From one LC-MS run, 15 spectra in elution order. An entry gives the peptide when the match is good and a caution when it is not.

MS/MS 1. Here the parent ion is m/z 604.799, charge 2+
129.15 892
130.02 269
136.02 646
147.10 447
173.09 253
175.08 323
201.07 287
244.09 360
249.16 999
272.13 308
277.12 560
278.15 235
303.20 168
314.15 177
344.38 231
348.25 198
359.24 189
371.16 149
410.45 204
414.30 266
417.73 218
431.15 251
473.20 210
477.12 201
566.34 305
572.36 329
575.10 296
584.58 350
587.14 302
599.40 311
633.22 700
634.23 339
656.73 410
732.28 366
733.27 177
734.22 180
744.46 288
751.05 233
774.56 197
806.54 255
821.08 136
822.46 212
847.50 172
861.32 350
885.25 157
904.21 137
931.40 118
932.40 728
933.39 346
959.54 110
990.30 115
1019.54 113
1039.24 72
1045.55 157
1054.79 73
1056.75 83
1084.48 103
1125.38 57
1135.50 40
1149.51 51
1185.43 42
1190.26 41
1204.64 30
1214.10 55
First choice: YLAEVASGENR
Chance of being right: 99%
Other candidates: n/a
Matched peaks: 175.08 [y1]; 249.16 [a2]; 272.13 [y2-NH3]; 277.12 [b2]; 348.25 [b3]; 431.15 [y8(2+)]; 477.12 [b4]; 633.22 [y6]; 634.23 [y6 iso1]; 732.28 [y7]; 733.27 [y7 iso1]; 734.22 [b7]; 861.32 [y8]; 932.40 [y9]; 933.39 [y9 iso1]; 1045.55 [y10]

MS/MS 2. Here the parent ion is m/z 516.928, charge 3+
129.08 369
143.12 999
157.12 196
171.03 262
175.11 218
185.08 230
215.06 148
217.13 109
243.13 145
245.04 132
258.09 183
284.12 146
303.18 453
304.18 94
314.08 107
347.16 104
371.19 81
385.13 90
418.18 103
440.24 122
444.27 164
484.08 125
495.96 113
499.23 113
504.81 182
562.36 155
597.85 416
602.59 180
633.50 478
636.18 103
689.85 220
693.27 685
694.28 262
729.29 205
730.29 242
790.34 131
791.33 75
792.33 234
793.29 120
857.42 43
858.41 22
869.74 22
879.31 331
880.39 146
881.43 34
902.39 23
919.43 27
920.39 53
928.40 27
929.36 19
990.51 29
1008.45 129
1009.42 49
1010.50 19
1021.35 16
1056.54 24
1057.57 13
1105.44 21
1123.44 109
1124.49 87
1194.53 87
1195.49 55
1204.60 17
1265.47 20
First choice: GILAADESVGSMDKR
Chance of being right: 99%
Other candidates: n/a
Matched peaks: 143.12 [a2]; 157.12 [y1-H2O]; 171.03 [b2]; 175.11 [y1]; 284.12 [b3]; 303.18 [y2]; 347.16 [y6(2+)]; 418.18 [y3]; 440.24 [y8(2+)]; 504.81 [y9(2+)]; 562.36 [y10(2+)]; 597.85 [y11(2+)]; 633.50 [y12(2+)]; 636.18 [y5]; 689.85 [y13(2+)]; 693.27 [y6]; 694.28 [y6 iso1]; 792.33 [y7]; 793.29 [y7 iso1]; 879.31 [y8]; 880.39 [y8 iso1]; 1008.45 [y9]; 1009.42 [y9 iso1]; 1105.44 [y10-H2O]; 1123.44 [y10]; 1124.49 [y10 iso1]; 1194.53 [y11]; 1195.49 [y11 iso1]; 1265.47 [y12]

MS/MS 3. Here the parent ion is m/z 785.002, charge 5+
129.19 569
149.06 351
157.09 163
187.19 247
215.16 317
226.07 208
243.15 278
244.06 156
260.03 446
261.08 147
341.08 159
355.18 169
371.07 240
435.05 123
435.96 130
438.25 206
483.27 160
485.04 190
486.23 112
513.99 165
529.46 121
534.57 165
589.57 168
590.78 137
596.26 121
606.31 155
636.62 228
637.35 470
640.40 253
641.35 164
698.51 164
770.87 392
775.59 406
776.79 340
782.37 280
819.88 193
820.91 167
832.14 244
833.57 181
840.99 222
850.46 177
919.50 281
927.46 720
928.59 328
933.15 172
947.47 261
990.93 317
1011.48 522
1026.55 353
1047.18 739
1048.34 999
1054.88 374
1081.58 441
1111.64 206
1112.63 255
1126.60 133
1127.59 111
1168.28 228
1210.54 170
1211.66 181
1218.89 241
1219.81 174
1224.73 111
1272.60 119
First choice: MQQENMKPQEQLTLEPYERDHAVVVGIYRPPPK
Chance of being right: 90%
Other candidates: n/a
Matched peaks: 129.19 [y1-H2O]; 226.07 [y2-H2O]; 260.03 [b2]; 341.08 [y3]; 371.07 [b3-NH3]; 435.96 [y7(2+)]; 438.25 [y4]; 513.99 [y9(2+)]; 698.51 [y18(3+)]; 850.46 [b14(2+) or y22(3+)]; 927.46 [y8]; 928.59 [y8 iso1]; 1011.48 [y26(3+)]; 1026.55 [y9]; 1047.18 [y18(2+)]; 1111.64 [y19(2+)]; 1168.28 [y20(2+)]; 1218.89 [y21(2+)]; 1224.73 [y11]

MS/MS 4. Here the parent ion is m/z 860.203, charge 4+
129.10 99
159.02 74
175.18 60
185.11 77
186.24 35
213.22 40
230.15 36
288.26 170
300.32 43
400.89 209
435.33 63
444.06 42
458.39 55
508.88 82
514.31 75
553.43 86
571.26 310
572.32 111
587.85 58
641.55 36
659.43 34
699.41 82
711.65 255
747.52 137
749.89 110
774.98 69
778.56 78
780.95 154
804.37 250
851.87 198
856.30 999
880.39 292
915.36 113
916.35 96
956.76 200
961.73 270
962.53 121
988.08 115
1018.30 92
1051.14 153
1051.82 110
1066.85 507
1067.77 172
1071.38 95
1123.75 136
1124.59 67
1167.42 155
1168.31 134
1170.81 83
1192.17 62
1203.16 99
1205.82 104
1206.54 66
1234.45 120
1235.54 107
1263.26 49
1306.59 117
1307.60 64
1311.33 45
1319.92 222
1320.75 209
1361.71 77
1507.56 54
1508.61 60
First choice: NVREATESFASNPIHYRPVAVALDTKGPEIR
Chance of being right: 99%
Other candidates: n/a
Matched peaks: 175.18 [y1]; 288.26 [y2]; 400.89 [b7(2+) or y7(2+)]; 444.06 [b8(2+)]; 458.39 [y8(2+)]; 514.31 [y4]; 553.43 [b10(2+) or y5-H2O]; 571.26 [y5]; 572.32 [y5 iso1]; 641.55 [y17(3+)]; 699.41 [y6]; 711.65 [y19(3+)]; 747.52 [b20(3+)]; 778.56 [y21(3+)]; 804.37 [b22(3+)]; 880.39 [y24(3+) or b24(3+)]; 915.36 [y8]; 956.76 [b26(3+) or y26(3+)]; 961.73 [y17(2+)]; 1018.30 [y18(2+)]; 1051.14 [b29(3+)]; 1066.85 [y19(2+)]; 1123.75 [y20(2+)]; 1167.42 [y21(2+)]; 1205.82 [b22(2+)]; 1306.59 [b12]; 1307.60 [b12 iso1]; 1319.92 [y24(2+) or b24(2+)]

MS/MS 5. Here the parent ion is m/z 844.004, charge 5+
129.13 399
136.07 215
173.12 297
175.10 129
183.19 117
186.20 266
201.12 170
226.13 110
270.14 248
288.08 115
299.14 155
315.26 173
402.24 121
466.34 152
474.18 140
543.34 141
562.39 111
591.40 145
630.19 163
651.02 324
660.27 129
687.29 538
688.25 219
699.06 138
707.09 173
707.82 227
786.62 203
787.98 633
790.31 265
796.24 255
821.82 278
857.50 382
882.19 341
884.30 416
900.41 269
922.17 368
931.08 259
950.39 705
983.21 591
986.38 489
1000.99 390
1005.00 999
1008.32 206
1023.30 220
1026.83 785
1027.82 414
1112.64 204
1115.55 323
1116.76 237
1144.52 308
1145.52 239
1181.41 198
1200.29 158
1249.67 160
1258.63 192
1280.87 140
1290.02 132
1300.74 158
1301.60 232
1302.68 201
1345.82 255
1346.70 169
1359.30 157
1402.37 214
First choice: ISSMNSAHCEHVEDEGESRYVLTDIIGKEEGIGVENLR
Chance of being right: 90%
Other candidates: n/a
Matched peaks: 136.07 [Y immonium]; 173.12 [a2]; 175.10 [y1]; 201.12 [b2]; 270.14 [y2-H2O or b3-H2O]; 288.08 [y2 or b3]; 402.24 [y3]; 466.34 [b9(2+)]; 630.19 [y5]; 651.02 [y12(2+)]; 687.29 [y6]; 688.25 [y6 iso1]; 787.98 [y21(3+) or b21(3+)]; 857.50 [y8]; 931.08 [y25(3+) or b9]; 986.38 [y9]; 1115.55 [y10]; 1181.41 [y21(2+) or b21(2+)]; 1300.74 [y12]; 1345.82 [b24(2+)]; 1402.37 [b25(2+)]

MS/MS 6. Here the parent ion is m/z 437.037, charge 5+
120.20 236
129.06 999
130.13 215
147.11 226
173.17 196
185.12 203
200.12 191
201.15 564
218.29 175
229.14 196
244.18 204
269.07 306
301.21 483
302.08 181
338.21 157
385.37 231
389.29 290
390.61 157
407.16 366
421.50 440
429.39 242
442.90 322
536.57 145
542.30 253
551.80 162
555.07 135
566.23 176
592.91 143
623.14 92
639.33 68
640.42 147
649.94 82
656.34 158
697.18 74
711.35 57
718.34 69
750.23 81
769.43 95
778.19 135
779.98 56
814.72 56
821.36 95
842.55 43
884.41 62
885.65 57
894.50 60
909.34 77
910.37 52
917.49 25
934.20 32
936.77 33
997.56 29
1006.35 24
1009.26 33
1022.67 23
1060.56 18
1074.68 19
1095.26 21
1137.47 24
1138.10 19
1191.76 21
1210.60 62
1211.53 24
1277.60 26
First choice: FKMPSLHMPDIDLNLKGPK
Chance of being right: 50%
Other candidates: FKMPSLHMPDLDLNLKGPK - 50%
These differ only by I and L, which have the same mass.
Matched peaks, taking the likeliest candidate: 129.06 [y1-H2O]; 147.11 [y1]; 244.18 [y2]; 301.21 [y3]; 385.37 [y7(2+)]; 389.29 [b3-H2O]; 407.16 [b3]; 421.50 [b7(2+)]; 429.39 [y4]; 442.90 [y8(2+)]; 542.30 [y5]; 592.91 [b10(2+)]; 639.33 [y6-NH3]; 640.42 [b11-H2O(2+)]; 656.34 [y6]; 769.43 [y7]; 884.41 [y8]; 997.56 [y9]; 1191.76 [y11-H2O]

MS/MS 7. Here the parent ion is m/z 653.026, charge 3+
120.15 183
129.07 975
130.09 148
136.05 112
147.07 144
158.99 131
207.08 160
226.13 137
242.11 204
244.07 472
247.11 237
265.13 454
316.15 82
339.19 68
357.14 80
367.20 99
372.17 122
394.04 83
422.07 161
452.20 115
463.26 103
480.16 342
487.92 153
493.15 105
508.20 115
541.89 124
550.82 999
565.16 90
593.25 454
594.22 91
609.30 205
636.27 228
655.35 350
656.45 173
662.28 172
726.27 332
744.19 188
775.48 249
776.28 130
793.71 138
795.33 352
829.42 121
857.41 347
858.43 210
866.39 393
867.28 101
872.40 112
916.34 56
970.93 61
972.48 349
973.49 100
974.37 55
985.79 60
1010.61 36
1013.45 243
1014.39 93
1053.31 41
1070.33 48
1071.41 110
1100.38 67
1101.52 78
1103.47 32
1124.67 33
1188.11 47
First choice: LPFNGITNQDLIEEIIK
Chance of being right: 90%
Other candidates: n/a
Matched peaks: 120.15 [F immonium]; 129.07 [y1-H2O]; 147.07 [y1]; 242.11 [y2-H2O]; 265.13 [b5(2+)]; 316.15 [y5(2+)]; 493.15 [b9(2+)]; 541.89 [b10-H2O(2+) or y9-H2O(2+)]; 550.82 [y9(2+) or b10(2+)]; 726.27 [b7-NH3 or y6-H2O]; 744.19 [y6]; 857.41 [y7 or b8]; 972.48 [y8]; 973.49 [y8 iso1]

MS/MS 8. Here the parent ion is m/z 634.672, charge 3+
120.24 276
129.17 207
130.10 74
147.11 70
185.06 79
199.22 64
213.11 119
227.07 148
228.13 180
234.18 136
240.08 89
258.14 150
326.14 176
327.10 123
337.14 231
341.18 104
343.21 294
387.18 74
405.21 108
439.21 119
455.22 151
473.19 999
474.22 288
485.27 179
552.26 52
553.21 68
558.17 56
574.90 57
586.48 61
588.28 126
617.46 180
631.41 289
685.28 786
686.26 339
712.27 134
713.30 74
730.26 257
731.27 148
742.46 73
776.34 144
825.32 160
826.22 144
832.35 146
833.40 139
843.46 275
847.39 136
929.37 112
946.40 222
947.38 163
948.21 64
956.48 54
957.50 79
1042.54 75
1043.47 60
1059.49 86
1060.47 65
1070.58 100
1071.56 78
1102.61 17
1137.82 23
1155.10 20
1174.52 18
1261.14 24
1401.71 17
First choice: EKFPEVIINFPDPTQK
Chance of being right: 99%
Other candidates: n/a
Matched peaks: 147.11 [y1]; 240.08 [b2-H2O]; 258.14 [b2]; 343.21 [y6(2+)]; 387.18 [b3-H2O]; 405.21 [b3]; 455.22 [y4-H2O]; 473.19 [y4]; 474.22 [y4 iso1]; 485.27 [b4-NH3]; 588.28 [y5]; 685.28 [y6]; 686.26 [y6 iso1]; 712.27 [b6-H2O]; 730.26 [b6]; 731.27 [b6 iso1]; 825.32 [b7-H2O]; 832.35 [y7]; 843.46 [b7]; 929.37 [y8-NH3]; 946.40 [y8]; 947.38 [y8 iso1]; 956.48 [b8]; 1059.49 [y9]; 1060.47 [y9 iso1]; 1070.58 [b9]; 1071.56 [b9 iso1]

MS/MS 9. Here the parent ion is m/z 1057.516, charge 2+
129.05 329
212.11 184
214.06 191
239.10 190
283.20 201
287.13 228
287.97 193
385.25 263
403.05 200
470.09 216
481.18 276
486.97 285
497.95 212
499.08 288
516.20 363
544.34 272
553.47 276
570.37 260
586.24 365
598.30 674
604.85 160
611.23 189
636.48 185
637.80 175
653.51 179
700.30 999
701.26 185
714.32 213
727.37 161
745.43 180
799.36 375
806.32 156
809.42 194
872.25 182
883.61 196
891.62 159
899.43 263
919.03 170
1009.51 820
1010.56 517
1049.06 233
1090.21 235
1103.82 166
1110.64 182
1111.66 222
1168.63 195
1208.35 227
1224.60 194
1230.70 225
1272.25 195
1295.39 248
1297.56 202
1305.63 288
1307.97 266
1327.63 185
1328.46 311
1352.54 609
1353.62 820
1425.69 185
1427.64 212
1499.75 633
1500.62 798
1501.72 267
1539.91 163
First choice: QTATNVFGANTPIVSCTFDK
Chance of being right: 99%
Other candidates: n/a
Matched peaks: 129.05 [y1-H2O]; 212.11 [b2-H2O]; 283.20 [b3-H2O]; 385.25 [b4-NH3]; 516.20 [b5]; 598.30 [b6-NH3]; 700.30 [y6]; 701.26 [y6 iso1]; 745.43 [b7-NH3]; 799.36 [y7]; 1009.51 [y9]; 1010.56 [y9 iso1]; 1110.64 [y10]; 1224.60 [y11]; 1297.56 [b13-H2O]; 1352.54 [y13]; 1499.75 [y14]

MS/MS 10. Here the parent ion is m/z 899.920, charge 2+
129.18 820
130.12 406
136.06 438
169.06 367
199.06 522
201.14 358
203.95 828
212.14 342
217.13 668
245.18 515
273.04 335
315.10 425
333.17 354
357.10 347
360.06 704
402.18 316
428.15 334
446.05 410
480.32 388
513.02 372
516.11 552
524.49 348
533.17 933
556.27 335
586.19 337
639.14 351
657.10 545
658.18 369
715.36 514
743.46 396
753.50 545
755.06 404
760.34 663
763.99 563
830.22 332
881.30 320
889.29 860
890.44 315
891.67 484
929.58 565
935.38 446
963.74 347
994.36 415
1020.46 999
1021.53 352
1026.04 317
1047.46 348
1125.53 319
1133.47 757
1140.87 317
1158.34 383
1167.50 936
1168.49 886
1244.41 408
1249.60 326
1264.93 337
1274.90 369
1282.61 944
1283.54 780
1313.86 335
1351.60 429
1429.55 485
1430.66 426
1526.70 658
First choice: ASNPFDFMENISLEGK
Chance of being right: 99%
Other candidates: n/a
Matched peaks: 203.95 [y2]; 245.18 [a3]; 273.04 [b3]; 333.17 [y3]; 446.05 [y4]; 533.17 [y5]; 715.36 [y12(2+)]; 760.34 [y7]; 763.99 [y13(2+)]; 889.29 [y8]; 890.44 [y8 iso1]; 1020.46 [y9]; 1021.53 [y9 iso1]; 1167.50 [y10]; 1282.61 [y11]; 1283.54 [y11 iso1]; 1429.55 [y12]; 1430.66 [y12 iso1]; 1526.70 [y13]

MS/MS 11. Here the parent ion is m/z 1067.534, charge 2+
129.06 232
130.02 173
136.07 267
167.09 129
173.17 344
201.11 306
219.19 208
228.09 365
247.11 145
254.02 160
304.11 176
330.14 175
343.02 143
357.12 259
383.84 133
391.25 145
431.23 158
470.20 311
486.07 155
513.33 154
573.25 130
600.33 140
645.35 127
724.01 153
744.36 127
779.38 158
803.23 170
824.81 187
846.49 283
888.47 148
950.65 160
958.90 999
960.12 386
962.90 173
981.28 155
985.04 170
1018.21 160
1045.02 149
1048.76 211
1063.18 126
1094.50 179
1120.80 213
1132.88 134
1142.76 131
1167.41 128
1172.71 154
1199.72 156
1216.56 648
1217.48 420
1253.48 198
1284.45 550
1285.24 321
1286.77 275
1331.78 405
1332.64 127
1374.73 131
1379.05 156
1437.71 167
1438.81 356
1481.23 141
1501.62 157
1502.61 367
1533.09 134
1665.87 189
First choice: NLELYGLDPSSVGNMLQQR
Chance of being right: 90%
Other candidates: n/a
Matched peaks: 136.07 [Y immonium]; 228.09 [b2]; 357.12 [b3]; 431.23 [y3]; 470.20 [b4]; 846.49 [y7]; 1216.56 [y11]; 1217.48 [y11 iso1]; 1331.78 [y12]; 1332.64 [y12 iso1]; 1501.62 [y14]

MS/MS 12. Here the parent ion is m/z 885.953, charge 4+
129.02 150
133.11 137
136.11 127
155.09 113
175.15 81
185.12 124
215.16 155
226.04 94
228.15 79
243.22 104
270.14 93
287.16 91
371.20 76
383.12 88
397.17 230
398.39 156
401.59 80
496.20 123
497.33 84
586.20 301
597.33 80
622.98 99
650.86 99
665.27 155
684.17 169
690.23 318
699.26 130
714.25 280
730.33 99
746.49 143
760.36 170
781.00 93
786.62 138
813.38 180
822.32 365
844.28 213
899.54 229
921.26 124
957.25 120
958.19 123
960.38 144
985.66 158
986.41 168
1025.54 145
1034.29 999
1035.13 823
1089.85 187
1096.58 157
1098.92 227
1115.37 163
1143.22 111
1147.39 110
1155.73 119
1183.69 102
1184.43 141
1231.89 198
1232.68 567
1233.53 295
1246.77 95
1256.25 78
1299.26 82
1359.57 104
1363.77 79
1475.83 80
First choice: ITFTGEGDQEPGLEPGDIIIVLDQKDHSLFTR
Chance of being right: 99%
Other candidates: n/a
Matched peaks: 175.15 [y1]; 215.16 [b2]; 760.36 [y6]; 786.62 [y13(2+) or b15(2+)]; 899.54 [y15(2+)]; 957.25 [y16(2+)]; 985.66 [b19(2+) or y17(2+)]; 1034.29 [y18(2+)]; 1098.92 [y19(2+)]; 1183.69 [y21(2+)]; 1246.77 [y10]; 1359.57 [y11]

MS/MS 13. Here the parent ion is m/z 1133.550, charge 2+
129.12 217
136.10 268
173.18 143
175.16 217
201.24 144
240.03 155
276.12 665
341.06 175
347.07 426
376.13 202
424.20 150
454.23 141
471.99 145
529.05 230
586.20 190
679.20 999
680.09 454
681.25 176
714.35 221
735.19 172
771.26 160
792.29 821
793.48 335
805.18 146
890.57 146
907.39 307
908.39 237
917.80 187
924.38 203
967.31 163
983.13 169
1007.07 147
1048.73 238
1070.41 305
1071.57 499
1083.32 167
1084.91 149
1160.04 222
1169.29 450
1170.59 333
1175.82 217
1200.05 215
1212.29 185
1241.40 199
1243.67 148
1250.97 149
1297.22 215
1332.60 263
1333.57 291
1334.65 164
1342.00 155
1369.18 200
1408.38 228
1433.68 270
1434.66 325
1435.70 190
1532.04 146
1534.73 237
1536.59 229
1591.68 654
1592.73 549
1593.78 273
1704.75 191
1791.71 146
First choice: FQAQSLGTTYVYDIPEMFR
Chance of being right: 99%
Other candidates: n/a
Matched peaks: 136.10 [Y immonium]; 175.16 [y1]; 276.12 [b2]; 347.07 [b3]; 679.20 [y5]; 680.09 [y5 iso1]; 714.35 [b7-H2O]; 792.29 [y6]; 793.48 [y6 iso1]; 907.39 [y7]; 1070.41 [y8]; 1169.29 [y9]; 1332.60 [y10]; 1433.68 [y11]; 1534.73 [y12]; 1591.68 [y13]; 1592.73 [y13 iso1]; 1704.75 [y14]; 1791.71 [y15]

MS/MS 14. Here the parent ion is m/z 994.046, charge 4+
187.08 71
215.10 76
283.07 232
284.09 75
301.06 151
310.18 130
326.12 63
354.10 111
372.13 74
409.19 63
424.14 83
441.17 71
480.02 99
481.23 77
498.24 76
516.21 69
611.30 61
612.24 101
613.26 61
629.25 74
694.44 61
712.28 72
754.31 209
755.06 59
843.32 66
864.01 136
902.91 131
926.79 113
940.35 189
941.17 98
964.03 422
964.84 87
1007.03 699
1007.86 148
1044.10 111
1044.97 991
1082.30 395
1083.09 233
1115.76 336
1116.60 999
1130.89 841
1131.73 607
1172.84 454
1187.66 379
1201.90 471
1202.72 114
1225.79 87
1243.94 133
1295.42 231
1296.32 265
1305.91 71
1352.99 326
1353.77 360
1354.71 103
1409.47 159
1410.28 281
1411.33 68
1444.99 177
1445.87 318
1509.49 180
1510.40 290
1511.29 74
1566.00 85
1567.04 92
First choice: EGNASGITLLEALDCIIPPQRPTNKPLRLPLQDVYK
Chance of being right: 99%
Other candidates: n/a
Matched peaks: 187.08 [b2]; 283.07 [b3-H2O]; 301.06 [b3]; 310.18 [y2]; 354.10 [b4-H2O]; 372.13 [b4]; 409.19 [y3]; 441.17 [b5-H2O]; 498.24 [b6-H2O]; 516.21 [b6]; 611.30 [b7-H2O]; 612.24 [b7-NH3]; 629.25 [b7]; 712.28 [b8-H2O]; 754.31 [y19(3+)]; 864.01 [y22(3+)]; 964.03 [y25(3+)]; 1007.03 [y26(3+)]; 1082.30 [y18(2+)]; 1115.76 [y29(3+)]; 1130.89 [y19(2+)]; 1187.66 [y20(2+)]; 1243.94 [y21(2+) or b24-H2O(2+)]; 1295.42 [y22(2+)]; 1352.99 [y23(2+)]; 1409.47 [y24(2+)]; 1444.99 [y25(2+)]; 1509.49 [y26(2+)]; 1566.00 [y27(2+) or y13-H2O]; 1567.04 [y13-NH3]

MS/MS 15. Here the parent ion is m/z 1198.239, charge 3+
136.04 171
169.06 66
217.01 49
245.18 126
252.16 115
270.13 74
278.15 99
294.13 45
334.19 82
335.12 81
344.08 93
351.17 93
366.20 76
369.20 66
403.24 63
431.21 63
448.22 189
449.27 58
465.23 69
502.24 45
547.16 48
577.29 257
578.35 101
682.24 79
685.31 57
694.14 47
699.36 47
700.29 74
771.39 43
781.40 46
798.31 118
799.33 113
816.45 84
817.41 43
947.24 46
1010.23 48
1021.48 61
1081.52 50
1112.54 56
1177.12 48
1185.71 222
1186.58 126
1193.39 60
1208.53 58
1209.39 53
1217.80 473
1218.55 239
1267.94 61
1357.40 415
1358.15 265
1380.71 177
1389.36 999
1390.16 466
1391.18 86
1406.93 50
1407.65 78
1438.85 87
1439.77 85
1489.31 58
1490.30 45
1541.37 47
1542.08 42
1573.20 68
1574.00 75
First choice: IGYNPATVPFVPISGWHGDNM[+15.9949]LEASTNMPWFK
Chance of being right: 80%
Other candidates: IGYNPATVPFVPISGWHGDNMLEASTNM[+15.9949]PWFK - 10%
The doubt is over which residue is modified.
Matched peaks, taking the likeliest candidate: 136.04 [Y immonium]; 294.13 [y2]; 334.19 [b3]; 431.21 [b4-NH3]; 448.22 [b4]; 449.27 [b4 iso1]; 577.29 [y4]; 578.35 [y4 iso1]; 694.14 [y17(3+)]; 699.36 [b7-H2O]; 700.29 [b7-NH3]; 798.31 [b8-H2O]; 816.45 [b8]; 817.41 [b8 iso1]; 1081.52 [y9]; 1112.54 [y19(2+)]; 1208.53 [y21-H2O(2+)]; 1217.80 [y21(2+)]; 1389.36 [y24(2+)]; 1438.85 [y25(2+) or b14-H2O]; 1489.31 [y26(2+)]; 1573.20 [y28(2+)]

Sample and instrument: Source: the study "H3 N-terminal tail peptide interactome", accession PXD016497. Source species: Xenopus laevis. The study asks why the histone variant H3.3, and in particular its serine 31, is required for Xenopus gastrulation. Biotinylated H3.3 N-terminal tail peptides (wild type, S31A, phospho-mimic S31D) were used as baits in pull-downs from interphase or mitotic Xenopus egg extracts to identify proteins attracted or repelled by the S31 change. Peptides were produced with trypsin as the protease. Instrument: Orbitrap Fusion (fragmentation by HCD). Fragment tolerance: 0.5 m/z.